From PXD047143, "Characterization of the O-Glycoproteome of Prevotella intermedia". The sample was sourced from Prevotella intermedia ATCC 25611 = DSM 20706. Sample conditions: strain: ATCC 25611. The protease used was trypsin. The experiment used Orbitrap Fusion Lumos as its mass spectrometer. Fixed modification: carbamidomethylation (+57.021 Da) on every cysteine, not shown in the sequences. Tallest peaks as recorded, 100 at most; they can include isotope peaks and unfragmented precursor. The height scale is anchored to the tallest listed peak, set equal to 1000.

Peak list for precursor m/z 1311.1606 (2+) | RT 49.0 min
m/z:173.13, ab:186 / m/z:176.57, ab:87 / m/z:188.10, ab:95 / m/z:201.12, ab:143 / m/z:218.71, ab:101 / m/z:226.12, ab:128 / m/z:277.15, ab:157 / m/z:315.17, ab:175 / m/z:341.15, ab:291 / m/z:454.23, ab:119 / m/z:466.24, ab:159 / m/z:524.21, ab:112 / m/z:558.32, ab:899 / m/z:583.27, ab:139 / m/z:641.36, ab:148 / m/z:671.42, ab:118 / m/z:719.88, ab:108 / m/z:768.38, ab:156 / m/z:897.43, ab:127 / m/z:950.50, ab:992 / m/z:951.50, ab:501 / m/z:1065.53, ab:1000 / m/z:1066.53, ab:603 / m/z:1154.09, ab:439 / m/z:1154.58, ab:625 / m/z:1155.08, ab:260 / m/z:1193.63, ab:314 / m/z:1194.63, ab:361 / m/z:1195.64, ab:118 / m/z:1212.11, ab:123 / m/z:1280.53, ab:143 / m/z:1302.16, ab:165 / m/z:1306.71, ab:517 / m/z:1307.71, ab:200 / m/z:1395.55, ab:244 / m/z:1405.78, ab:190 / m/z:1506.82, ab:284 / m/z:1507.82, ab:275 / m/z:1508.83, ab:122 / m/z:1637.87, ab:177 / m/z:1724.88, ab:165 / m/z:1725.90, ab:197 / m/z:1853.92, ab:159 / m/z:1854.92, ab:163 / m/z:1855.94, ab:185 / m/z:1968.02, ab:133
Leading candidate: SINPQDIESMTVLKDAASAALYGAR
Probability correct: 0.99
Could also be: none in contention
Modifications: none | Molecular formula: C112H185N31O39S | Share of listed intensity explained: 79%
Identified fragments: 173.13 (a2), 201.12 (b2), 226.12 (internal PQ), 277.15 (internal LY), 315.17 (b3), 341.15 (internal PQD), 454.23 (internal PQDI), 466.24 (y4), 583.27 (internal PQDIE), 768.38 (b7), 897.43 (b8), 950.50 (y10), 951.50 (y10 13C), 1065.53 (y11), 1066.53 (y11 13C), 1154.09 (y22++), 1154.58 (y22++ 13C), 1155.08 (y22++ 13C2), 1193.63 (y12), 1194.63 (y12 13C), 1195.64 (y12 13C2), 1302.16 (p-H2O++), 1306.71 (y13), 1307.71 (y13 13C), 1405.78 (y14), 1506.82 (y15), 1507.82 (y15 13C), 1508.83 (y15 13C2), 1637.87 (y16), 1724.88 (y17), 1725.90 (y17 13C), 1853.92 (y18), 1854.92 (y18 13C)